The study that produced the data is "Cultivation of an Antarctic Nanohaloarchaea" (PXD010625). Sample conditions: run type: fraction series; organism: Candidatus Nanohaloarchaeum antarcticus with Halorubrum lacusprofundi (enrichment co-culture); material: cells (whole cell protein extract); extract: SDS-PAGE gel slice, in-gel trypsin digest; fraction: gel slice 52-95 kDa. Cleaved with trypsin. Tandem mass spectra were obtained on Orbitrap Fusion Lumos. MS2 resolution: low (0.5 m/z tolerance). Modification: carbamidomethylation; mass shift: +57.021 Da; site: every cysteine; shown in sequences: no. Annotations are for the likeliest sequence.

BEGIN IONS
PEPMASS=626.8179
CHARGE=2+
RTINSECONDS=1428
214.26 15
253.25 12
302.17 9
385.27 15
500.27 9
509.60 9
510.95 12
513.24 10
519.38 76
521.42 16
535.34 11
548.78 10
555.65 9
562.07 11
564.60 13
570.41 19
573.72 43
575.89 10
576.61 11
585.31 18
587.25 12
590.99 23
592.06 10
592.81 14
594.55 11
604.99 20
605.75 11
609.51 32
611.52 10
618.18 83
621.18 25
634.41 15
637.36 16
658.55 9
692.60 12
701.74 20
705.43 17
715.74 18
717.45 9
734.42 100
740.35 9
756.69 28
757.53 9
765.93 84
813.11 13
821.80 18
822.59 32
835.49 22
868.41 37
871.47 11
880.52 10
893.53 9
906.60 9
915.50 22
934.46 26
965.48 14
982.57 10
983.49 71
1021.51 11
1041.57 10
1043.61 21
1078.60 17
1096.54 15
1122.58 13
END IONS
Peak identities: y5 = 519.38 | y6 = 634.41 | y7 = 705.43 | y8 = 868.41 | y9 = 983.49 | y10^2 = 570.41 | b3 = 385.27 | b6 = 734.42 | b7 = 835.49 | b8 = 934.46 | b9 = 1021.51 | b10 = 1078.60 | y2-18 = 214.26 | y3-17 = 302.17 | y9-18 = 965.48 | y10-17 = 1122.58 | b2-17 = 253.25 | b6-17 = 717.45 | precursor-18^2 = 618.18
Interpretation: LRDYADTVSGR
Chance of being right: 99%
Molecular formula: C52H85N17O19
Calculated monoisotopic mass: 1251.6208 Da
Explained intensity: 44%
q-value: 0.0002
Observed mass: 1251.621 Da